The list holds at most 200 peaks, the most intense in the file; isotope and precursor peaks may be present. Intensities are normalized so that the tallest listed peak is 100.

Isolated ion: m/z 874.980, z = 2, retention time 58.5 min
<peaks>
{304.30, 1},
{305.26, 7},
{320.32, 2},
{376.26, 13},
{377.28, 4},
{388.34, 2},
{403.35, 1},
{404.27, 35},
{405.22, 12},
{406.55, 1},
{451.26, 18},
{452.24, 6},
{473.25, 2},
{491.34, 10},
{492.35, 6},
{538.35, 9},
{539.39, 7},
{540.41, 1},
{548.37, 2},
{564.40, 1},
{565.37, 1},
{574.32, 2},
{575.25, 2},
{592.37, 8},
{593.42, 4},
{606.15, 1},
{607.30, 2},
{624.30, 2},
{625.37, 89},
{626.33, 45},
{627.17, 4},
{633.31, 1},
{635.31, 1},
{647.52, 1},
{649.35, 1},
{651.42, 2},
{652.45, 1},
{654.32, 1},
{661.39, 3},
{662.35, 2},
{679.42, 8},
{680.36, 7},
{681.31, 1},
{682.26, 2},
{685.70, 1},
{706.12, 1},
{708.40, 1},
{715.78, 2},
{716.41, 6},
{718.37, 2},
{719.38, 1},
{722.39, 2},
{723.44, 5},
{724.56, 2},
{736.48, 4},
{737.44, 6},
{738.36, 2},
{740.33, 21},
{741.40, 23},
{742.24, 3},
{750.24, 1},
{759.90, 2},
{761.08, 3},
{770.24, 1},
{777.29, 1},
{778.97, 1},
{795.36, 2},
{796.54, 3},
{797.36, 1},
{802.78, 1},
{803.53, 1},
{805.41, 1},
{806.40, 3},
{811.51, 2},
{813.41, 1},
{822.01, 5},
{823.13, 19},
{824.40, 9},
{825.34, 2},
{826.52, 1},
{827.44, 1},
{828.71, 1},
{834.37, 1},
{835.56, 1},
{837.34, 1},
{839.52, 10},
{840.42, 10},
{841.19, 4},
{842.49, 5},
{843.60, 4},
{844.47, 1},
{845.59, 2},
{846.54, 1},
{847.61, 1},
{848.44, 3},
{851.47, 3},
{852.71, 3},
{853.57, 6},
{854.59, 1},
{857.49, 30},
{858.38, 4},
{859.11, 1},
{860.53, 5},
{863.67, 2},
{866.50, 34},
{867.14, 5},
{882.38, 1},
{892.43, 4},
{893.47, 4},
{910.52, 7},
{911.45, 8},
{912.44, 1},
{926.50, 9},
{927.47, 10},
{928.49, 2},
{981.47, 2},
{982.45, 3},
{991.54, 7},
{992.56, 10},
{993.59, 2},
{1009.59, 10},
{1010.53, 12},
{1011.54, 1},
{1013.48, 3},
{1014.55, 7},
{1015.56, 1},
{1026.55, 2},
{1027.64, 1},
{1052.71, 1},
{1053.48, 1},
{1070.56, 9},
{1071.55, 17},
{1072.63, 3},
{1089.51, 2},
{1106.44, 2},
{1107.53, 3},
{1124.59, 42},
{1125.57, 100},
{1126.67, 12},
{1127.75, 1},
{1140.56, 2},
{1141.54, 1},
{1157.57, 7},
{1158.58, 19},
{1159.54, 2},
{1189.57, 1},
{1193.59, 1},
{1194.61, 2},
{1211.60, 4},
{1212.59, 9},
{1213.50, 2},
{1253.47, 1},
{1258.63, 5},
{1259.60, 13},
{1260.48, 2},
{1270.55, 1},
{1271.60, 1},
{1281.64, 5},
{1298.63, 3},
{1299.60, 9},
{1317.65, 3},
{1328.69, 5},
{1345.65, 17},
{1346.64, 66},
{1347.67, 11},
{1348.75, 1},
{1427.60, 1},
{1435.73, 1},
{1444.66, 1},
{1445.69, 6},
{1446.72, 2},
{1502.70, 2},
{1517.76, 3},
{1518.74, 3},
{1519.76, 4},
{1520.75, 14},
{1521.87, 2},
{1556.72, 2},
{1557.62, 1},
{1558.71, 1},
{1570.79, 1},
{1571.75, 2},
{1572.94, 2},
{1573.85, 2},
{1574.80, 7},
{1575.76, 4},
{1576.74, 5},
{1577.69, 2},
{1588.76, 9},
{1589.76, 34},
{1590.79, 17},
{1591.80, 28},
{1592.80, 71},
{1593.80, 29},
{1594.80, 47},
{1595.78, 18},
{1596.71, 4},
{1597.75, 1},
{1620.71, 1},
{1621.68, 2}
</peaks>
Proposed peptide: (tmtpro)-VSTSGSSVDSSK(tmtpro) - 99%
Chemical formula: C60[13C]14H127N15[15N]4O28
Calculated monoisotopic mass: 1747.9449 Da
Explained intensity: 31%
Bond coverage: 11 of 11
Source protein: Mediator of RNA polymerase II transcription subunit 1 (MED1, Q15648)
Protein's organism: Homo sapiens
Measured neutral mass: 1747.945 Da
Stretches of unproven order: none
Peaks accounted for: 451.26 = y1+; 538.35 = y2+; 625.37 = y3+; 740.33 = y4+; 839.52 = y5+; 926.50 = y6+; 1013.48 = y7+; 1070.56 = y8+; 1157.57 = y9+; 1258.63 = y10+; 1345.65 = y11+; 404.27 = b1+; 491.34 = b2+; 592.37 = b3+; 679.42 = b4+; 736.48 = b5+; 910.52 = b7+; 1009.59 = b8+; 1124.59 = b9+; 1211.60 = b10+; 1298.63 = b11+; 607.30 = y3-H2O+; 722.39 = y4-H2O+; 723.44 = y4-NH3+; 1328.69 = y11-NH3+; 574.32 = b3-H2O+; 661.39 = b4-H2O+; 718.37 = b5-H2O+; 892.43 = b7-H2O+; 991.54 = b8-H2O+; 376.26 = a1+; 651.42 = a4+; 405.22 = b1+ 13C; 452.24 = y1+ 13C; 593.42 = b3+ 13C; 626.33 = y3+ 13C; 719.38 = b5-H2O+ 13C; 724.56 = y4-NH3+ 13C

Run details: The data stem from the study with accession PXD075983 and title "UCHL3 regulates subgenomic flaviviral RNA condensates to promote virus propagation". Biological source: Homo sapiens. The sample: strain: HEK293; material: streptavidin pulldown of cell lysate; extract: biotinylated proteins (BASU proximity labelling, streptavidin enrichment); mixed conditions: ZIKV sfRNA-BoxB or control RNA motif, Zika virus or mock infection. The protein sample was treated with trypsin for digestion. Spectra from Q Exactive HF, fragmentation method CID. Fragment tolerance: 0.5 m/z.